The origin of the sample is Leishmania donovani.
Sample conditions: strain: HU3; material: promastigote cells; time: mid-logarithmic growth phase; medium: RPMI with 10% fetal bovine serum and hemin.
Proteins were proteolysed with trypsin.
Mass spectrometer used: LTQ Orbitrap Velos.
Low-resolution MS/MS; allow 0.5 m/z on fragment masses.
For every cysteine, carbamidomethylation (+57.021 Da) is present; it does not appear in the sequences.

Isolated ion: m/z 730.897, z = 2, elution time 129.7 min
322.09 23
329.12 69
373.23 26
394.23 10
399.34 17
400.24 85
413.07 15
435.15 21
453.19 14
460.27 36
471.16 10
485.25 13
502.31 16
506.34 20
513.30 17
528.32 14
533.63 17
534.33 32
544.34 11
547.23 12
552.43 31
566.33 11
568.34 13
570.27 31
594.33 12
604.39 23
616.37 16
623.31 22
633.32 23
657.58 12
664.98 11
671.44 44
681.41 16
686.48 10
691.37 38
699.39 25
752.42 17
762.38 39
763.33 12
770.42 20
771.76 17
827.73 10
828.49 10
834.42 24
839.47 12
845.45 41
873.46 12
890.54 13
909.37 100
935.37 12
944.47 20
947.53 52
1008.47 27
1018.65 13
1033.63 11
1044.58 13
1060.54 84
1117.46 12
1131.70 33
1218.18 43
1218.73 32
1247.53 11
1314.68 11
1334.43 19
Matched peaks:
373.23,y3
460.27,y4
547.23,y5
691.37,y7
762.38,y8
909.37,y9
1008.47,y10
1218.73,y12
453.19,b4
552.43,b5
699.39,b6
770.42,b7
1314.68,b13
534.33,b5-H2O
681.41,b6-H2O
752.42,b7-H2O
671.44,a6
763.33,y8 M+1
Interpretation: ELPLVFAGSSSPEK
P(correct): 0.90
Calculated monoisotopic mass: 1459.7559 Da
Intensity explained: 35%
Neutral mass: 1459.779 Da